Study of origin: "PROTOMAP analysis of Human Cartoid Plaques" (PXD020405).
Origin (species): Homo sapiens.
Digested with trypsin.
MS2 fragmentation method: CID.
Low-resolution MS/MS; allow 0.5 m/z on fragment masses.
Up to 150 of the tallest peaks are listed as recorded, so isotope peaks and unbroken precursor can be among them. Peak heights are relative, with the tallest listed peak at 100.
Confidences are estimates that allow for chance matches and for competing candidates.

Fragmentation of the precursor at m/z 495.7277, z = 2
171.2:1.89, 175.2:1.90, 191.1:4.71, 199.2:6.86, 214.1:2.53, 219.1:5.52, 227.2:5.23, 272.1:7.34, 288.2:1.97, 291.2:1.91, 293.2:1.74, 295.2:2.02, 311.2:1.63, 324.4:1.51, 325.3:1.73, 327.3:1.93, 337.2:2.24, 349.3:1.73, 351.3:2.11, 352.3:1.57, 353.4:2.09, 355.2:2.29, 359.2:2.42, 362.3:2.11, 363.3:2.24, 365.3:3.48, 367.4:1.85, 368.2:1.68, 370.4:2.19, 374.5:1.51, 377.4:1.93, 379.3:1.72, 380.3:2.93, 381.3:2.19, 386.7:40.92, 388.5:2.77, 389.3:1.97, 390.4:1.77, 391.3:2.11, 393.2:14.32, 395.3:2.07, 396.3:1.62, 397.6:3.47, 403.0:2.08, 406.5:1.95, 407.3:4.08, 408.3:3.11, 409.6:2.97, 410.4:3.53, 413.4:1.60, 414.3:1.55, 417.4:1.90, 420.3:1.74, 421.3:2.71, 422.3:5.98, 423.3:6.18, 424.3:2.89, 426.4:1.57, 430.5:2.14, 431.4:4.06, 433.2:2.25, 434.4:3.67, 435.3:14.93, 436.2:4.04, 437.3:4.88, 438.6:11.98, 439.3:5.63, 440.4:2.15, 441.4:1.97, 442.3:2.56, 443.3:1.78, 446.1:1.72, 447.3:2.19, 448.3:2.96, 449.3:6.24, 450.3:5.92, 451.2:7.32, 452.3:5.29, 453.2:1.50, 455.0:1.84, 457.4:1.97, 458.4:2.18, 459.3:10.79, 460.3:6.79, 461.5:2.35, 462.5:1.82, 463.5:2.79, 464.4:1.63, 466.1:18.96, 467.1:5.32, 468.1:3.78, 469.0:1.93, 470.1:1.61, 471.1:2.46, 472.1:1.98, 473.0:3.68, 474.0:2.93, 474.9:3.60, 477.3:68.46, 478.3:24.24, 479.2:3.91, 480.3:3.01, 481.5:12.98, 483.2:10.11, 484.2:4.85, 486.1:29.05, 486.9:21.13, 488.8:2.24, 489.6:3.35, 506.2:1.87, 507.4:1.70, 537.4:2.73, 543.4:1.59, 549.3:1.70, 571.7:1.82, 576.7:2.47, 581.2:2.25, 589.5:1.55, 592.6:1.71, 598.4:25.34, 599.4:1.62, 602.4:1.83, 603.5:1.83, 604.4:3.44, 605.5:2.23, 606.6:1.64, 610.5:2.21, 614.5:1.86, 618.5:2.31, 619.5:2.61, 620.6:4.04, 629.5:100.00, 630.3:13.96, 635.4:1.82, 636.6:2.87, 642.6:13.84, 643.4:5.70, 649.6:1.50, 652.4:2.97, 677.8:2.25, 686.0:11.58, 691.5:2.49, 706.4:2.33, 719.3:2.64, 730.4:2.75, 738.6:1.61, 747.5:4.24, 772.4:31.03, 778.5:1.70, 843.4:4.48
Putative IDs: {"FAC(pam)YYPR": 0.90}
Theoretical neutral mass: 989.4429 Da
Precursor error: -2.1 ppm
Matched intensity: 19%
Observed mass: 989.441 Da
Order not fixed by the main ion series: P6-R7
Annotated peaks: 219.1 [b2], 272.1 [y2], 365.3 [a3], 386.7 [y5²⁺], 393.2 [b3], 435.3 [y3], 436.2 [y3 13C], 598.4 [y4], 599.4 [y4 13C], 719.3 [b5], 772.4 [y5], 843.4 [y6]